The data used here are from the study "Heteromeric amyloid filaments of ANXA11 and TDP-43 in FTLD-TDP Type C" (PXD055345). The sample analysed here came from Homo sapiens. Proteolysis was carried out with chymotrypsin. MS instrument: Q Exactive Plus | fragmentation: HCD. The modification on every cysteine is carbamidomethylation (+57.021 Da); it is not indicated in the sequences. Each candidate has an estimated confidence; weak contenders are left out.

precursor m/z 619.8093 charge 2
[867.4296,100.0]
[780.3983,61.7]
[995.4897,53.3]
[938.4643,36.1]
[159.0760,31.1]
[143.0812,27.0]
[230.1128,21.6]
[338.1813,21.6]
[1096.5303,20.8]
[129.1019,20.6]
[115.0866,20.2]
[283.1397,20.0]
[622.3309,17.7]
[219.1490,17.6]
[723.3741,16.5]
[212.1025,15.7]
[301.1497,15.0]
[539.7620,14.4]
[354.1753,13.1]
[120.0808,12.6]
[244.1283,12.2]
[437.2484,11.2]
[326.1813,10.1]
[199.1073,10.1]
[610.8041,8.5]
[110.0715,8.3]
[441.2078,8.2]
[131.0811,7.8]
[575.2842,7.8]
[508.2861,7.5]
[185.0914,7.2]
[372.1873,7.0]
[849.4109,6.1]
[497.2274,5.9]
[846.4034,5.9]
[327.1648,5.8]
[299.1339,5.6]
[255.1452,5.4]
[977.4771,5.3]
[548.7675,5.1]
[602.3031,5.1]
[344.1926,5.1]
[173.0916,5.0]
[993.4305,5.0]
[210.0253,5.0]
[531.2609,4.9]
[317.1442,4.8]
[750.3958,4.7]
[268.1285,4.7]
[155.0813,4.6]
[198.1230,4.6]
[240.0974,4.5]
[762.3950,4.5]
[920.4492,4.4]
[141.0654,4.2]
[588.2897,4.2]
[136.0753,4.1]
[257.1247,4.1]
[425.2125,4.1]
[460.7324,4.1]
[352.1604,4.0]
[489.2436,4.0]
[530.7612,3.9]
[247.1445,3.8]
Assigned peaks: 338.1813 -> y2 +RY | 437.2484 -> y3 +V | 508.2861 -> y4 +A | 622.3309 -> y5 +N | 723.3741 -> y6 +T | 780.3983 -> y7 +G | 867.4296 -> y8 +S | 938.4643 -> y9 +A | 995.4897 -> y10 +G | 1096.5303 -> y11 +T | 548.7675 -> y11^2+ | 143.0812 -> b2 +AA | 244.1283 -> b3 +T | 301.1497 -> b4 +G | 372.1873 -> b5 +A | 762.3950 -> y7-H2O | 849.4109 -> y8-H2O | 425.2125 -> y8-H2O^2+ | 920.4492 -> y9-H2O | 460.7324 -> y9-H2O^2+ | 977.4771 -> y10-H2O | 489.2436 -> y10-H2O^2+ | 539.7620 -> y11-H2O^2+ | 575.2842 -> y12-H2O^2+ | 283.1397 -> b4-H2O | 354.1753 -> b5-H2O | 441.2078 -> b6-H2O | 115.0866 -> a2 | 344.1926 -> a5 | 610.8041 -> prec-H2O^2+ | 131.0811 -> int(TG-CO) | 141.0654 -> int(TG-H2O) | 155.0813 -> int(AT-H2O) | 159.0760 -> int(TG) | 173.0916 -> int(AT) | 212.1025 -> int(ATG-H2O) | 230.1128 -> int(ATG) | 317.1442 -> int(TGAS) | 136.0753 -> Imm-Y
Call: AATGASGTNAVRY (confident, 99%)
Modified residues: none | Formula: C51H83N17O19 | Theoretical neutral mass: 1237.6051 Da | Error: -0.9 ppm | Explained intensity: 79% | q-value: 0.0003 | Species: Homo sapiens